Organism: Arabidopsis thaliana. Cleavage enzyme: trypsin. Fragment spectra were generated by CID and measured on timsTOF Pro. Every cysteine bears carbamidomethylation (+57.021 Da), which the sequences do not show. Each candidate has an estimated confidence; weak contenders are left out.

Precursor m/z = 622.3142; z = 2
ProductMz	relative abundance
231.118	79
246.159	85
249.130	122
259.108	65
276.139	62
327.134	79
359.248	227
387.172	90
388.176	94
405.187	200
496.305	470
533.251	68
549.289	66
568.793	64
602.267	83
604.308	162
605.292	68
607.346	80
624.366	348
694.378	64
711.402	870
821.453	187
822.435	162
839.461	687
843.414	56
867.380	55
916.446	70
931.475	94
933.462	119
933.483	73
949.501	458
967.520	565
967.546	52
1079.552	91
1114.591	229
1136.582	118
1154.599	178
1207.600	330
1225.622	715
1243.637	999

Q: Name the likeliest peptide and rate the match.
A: EFQQSQHLRA
How sure: 99%

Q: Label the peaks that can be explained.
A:
246.159 y2
249.130 a2
259.108 b2-H2O
276.139 int FQ
359.248 y3
387.172 b3-H2O
405.187 b3
496.305 y4
549.289 y9-NH3++
568.793 b9-H2O++
602.267 b5-H2O
624.366 y5
694.378 y6-NH3
711.402 y6
821.453 y7-H2O
822.435 y7-NH3
839.461 y7
867.380 b7-H2O
949.501 y8-H2O
967.520 y8
1114.591 y9
1136.582 b9-H2O
1243.637 parent

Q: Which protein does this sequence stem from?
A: 2S seed storage protein 2 (AT2S2, P15458), residues 48 to 57; the same sequence is also encoded elsewhere (other genes: 3).

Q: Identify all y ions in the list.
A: y2, y3, y4, y5, y6, y7, y8 and y9.

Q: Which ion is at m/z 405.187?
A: m/z 405.187 corresponds to b3, i.e. the first 3 residues (EFQ), charge 1+.

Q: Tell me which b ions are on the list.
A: b3.